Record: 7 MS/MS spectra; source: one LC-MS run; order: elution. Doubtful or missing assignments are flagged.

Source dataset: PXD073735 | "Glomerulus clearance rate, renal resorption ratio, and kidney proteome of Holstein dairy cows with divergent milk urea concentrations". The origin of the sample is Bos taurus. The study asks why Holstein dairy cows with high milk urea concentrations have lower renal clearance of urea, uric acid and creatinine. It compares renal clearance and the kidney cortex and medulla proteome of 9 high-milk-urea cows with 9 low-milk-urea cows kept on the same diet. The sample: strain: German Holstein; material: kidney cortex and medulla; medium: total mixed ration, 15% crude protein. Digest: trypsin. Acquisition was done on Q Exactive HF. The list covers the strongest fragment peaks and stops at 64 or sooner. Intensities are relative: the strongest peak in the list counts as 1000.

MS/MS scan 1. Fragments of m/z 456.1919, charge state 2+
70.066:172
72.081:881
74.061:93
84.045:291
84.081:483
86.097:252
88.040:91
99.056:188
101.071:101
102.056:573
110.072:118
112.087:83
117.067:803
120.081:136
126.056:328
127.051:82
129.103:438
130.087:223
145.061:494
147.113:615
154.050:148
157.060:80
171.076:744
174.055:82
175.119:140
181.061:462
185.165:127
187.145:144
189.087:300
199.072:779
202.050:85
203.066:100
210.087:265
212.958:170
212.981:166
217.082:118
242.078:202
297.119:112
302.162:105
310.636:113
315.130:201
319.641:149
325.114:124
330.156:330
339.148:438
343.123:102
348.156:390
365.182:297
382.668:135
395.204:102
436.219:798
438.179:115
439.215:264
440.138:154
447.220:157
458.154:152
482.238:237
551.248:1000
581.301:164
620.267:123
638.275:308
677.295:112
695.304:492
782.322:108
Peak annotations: 84.045 = imm E-H2O, 84.081 = imm K-NH3, 88.040 = imm D, 102.056 = a1, 117.067 = internal-SG-CO, 127.051 = internal-SG-H2O, 129.103 = y1-H2O, 130.087 = y1-NH3, 145.061 = internal-SG, 147.113 = y1, 189.087 = a2, 199.072 = b2-H2O, 203.066 = internal-SD, 217.082 = b2, 310.636 = y5-H2O(2+), 319.641 = y5(2+), 339.148 = y6-H2O(2+), 343.123 = b4-H2O, 348.156 = y6(2+), 365.182 = y2, 382.668 = y7-H2O(2+), 436.219 = y3, 458.154 = b5-H2O, 551.248 = y4, 620.267 = y5-H2O, 638.275 = y5, 677.295 = y6-H2O, 695.304 = y6, 782.322 = y7
Peptide call: ESGSDAW(diox)K (confidence 90%)
Chemical formula: C37H54N10O17; Mass error: +2.6 ppm; Share of listed intensity explained: 58%; Bonds covered: 7 of 7; From protein: Alpha-aminoadipic semialdehyde dehydrogenase (ALDH7A1, Q2KJC9); Location: 507-514; Protein's organism: Bos taurus

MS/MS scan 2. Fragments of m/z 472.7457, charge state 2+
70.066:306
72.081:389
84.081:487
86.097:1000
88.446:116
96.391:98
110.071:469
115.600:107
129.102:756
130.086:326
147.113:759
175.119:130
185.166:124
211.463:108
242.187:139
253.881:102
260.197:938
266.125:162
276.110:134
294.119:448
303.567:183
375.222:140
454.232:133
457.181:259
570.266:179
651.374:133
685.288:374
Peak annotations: 84.081 = imm K-NH3, 86.097 = imm L/I, 110.071 = imm H, 129.102 = y1-H2O, 130.086 = y1-NH3, 147.113 = y1, 242.187 = y2-H2O, 260.197 = y2, 266.125 = a2, 276.110 = b2-H2O, 294.119 = b2, 375.222 = y3, 457.181 = b3, 570.266 = b4, 651.374 = y5, 685.288 = b5
Peptide call: (fo)-QHYIDLK (confidence 90%)
Chemical formula: C43H65N11O13; Mass error: +0.5 ppm; Share of listed intensity explained: 79%; Bonds covered: 5 of 6; From protein: Nucleoside diphosphate kinase B (NME2, Q3T0Q4); Location: 50-56; Protein's organism: Bos taurus

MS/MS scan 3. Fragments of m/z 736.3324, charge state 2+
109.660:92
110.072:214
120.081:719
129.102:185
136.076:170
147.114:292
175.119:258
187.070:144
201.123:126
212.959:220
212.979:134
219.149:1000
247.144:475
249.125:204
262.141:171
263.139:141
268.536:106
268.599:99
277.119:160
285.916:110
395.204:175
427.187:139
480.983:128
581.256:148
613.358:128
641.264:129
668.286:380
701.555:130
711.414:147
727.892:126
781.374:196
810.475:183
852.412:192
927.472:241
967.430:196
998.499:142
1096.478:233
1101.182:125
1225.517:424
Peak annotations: 120.081 = imm F, 129.102 = y1-H2O, 147.114 = y1, 187.070 = internal-DA, 201.123 = internal-LS, 219.149 = a2, 247.144 = b2, 249.125 = internal-FE-CO, 262.141 = y2, 277.119 = internal-FE, 581.256 = y4, 668.286 = y5, 781.374 = y6, 852.412 = y7, 967.430 = y8, 1096.478 = y9, 1225.517 = y10
Peptide call: VFEEDALSW(kyn)EDK (confidence 90%)
Chemical formula: C65H94N14O25; Mass error: -0.8 ppm; Share of listed intensity explained: 61%; Bonds covered: 9 of 11; From protein: Cytoplasmic dynein 1 heavy chain 1 (DYNC1H1, E1BDX8); Location: 1540-1551; Protein's organism: Bos taurus

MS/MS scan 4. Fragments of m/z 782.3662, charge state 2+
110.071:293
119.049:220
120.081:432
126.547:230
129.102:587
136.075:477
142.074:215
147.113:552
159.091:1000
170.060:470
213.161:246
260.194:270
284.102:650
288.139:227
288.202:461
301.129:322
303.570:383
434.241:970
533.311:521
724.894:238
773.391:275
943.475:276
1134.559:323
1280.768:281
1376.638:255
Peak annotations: 129.102 = y1-H2O, 147.113 = y1, 159.091 = imm W, 213.161 = internal-IV, 260.194 = y2, 284.102 = b2-NH3, 288.139 = internal-C(pam)L, 301.129 = b2, 434.241 = y3, 533.311 = y4, 1376.638 = y11
Peptide call: WNEDEDQIVC(pam)LK at M+1 (confidence 99%)
Chemical formula: C67H103N17O24S; Share of listed intensity explained: 55%; Bonds covered: 6 of 11; From protein: Dihydropyrimidine dehydrogenase [NADP(+)] (DPYD, F1N549); Location: 419-430; Protein's organism: Bos taurus

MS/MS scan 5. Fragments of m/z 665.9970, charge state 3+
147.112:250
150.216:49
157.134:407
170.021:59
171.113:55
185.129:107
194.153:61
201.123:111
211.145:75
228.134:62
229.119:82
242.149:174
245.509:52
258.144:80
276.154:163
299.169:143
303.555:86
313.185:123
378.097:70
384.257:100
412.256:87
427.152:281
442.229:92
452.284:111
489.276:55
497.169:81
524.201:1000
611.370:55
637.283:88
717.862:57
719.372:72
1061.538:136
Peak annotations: 147.112 = y1, 157.134 = a2, 171.113 = internal-IG, 185.129 = b2, 211.145 = internal-PL, 228.134 = internal-GAV, 242.149 = b3, 258.144 = y2-H2O, 276.154 = y2, 299.169 = internal-IQG, 313.185 = b4, 378.097 = internal-PC(triox)E, 384.257 = a5, 412.256 = b5, 427.152 = y3, 452.284 = internal-PLIQ, 497.169 = internal-GEYM(ox), 524.201 = y4, 637.283 = y5
Peptide call: AIGAVPLIQGEYM(ox)IPC(triox)EK (confidence 85%); else other (confidence 15%)
Chemical formula: C87H142N20O29S2; Mass error: -0.1 ppm; Share of listed intensity explained: 78%; Bonds covered: 9 of 17

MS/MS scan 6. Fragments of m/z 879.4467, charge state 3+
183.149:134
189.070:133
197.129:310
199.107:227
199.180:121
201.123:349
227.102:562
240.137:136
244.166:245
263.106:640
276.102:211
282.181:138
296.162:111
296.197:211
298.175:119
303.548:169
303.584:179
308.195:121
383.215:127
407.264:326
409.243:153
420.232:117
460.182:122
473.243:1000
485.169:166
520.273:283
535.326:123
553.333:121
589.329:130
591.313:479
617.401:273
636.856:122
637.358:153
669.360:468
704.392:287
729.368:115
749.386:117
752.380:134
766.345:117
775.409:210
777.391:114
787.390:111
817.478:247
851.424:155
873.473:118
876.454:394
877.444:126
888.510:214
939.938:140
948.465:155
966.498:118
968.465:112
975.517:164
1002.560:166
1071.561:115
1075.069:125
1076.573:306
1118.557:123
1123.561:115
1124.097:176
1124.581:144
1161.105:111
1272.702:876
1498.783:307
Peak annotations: 189.070 = b2, 276.102 = b3, 296.162 = y5(2+), 383.215 = y3, 409.243 = y7(2+), 520.273 = y4, 591.313 = y5, 704.392 = y6, 752.380 = y14(2+), 817.478 = y7, 888.510 = y8, 1002.560 = y9, 1071.561 = y20-NH3(2+), 1123.561 = y21(2+)
Peptide call: GMSISDLADKLSADDLNALIAHAHR at M+2 (confidence 70%); else GMSISDLADKLSADDLN(deam)ALIAHAHR at M+1 (confidence 20%)
Either deamidation, or the instrument picked a heavier isotope.
From protein: MICOS complex subunit MIC60 (IMMT, A0A3Q1LYI6); Location: 308-332; Protein's organism: Bos taurus

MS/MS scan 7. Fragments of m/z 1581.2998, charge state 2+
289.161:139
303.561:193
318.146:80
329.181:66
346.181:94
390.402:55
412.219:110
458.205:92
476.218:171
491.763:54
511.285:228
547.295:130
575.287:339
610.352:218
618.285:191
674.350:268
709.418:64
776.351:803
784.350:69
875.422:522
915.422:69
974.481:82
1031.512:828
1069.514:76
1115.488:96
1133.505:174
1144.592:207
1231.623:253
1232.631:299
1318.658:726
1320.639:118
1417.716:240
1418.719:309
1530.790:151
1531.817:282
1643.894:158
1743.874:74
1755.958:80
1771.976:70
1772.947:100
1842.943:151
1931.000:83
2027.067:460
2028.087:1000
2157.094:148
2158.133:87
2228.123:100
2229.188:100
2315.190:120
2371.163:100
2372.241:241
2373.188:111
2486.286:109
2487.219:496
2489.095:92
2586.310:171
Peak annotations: 289.161 = y2, 318.146 = internal-AM(ox)V, 329.181 = b4, 346.181 = internal-M(ox)VV, 412.219 = b5-CH4SO, 458.205 = b5-H2O, 476.218 = b5, 511.285 = b6-CH4SO, 575.287 = b6, 610.352 = b7-CH4SO, 618.285 = y5, 674.350 = b7, 776.351 = y7, 875.422 = y8, 915.422 = b10-H2O, 974.481 = y9, 1031.512 = y10, 1069.514 = b12-CH4SO, 1115.488 = b12-H2O, 1133.505 = b12, 1144.592 = y11, 1231.623 = y12, 1232.631 = y12 M+1, 1318.658 = y13, 1417.716 = y14, 1418.719 = y14 M+1, 1530.790 = y15, 1643.894 = y16, 1771.976 = y17, 2027.067 = y20, 2028.087 = y20 M+1, 2371.163 = y24, 2486.286 = y25
Peptide call: SGLAM(ox)VVN(deam)GSAEPSAQLLVSSIGVVGTAEENR at M+2 (confidence 85%); else other (confidence 15%)
Chemical formula: C132H223N37O50S; Share of listed intensity explained: 74%; Bonds covered: 19 of 31